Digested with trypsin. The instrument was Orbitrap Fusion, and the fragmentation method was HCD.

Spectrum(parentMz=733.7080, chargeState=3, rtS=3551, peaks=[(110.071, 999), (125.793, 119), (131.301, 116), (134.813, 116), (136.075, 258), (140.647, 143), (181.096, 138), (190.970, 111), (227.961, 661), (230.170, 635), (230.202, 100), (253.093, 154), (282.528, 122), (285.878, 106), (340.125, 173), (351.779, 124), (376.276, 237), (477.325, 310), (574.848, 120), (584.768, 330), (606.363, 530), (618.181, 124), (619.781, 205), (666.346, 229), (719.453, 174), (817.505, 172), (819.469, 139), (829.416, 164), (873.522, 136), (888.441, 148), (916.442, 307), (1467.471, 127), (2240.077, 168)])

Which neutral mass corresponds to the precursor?
2198.102 Da, found by subtracting 1.00728 from the m/z and multiplying the difference by 3.

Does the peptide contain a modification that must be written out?
The answer is yes: a TMT 6/10/11-plex tag on the N-terminus, carbamidomethylation on C3 and a TMT 6/10/11-plex tag on K15.

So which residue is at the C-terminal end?
It is lysine (K).

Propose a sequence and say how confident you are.
1) [TMT6plex]-YLC[Carbamidomethyl]YSHDSAGPIETK[TMT6plex] (firm, 99%)

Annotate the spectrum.
imm(H) (110.071); imm(Y) (136.075); intact tag (230.170); int(HD) (253.093); int(SHD) (340.125); y1 (376.276); y2 (477.325); b7^2 (584.768); y3 (606.363); b3 (666.346); y4 (719.453); b4 (829.416); y6 (873.522); b5 (916.442)

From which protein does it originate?
Myosin heavy chain 95F (jar, Q01989), residues 167 to 181.

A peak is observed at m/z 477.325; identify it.
Peak m/z 477.325 -> y2: the last 2 residues (TK), charge 1+.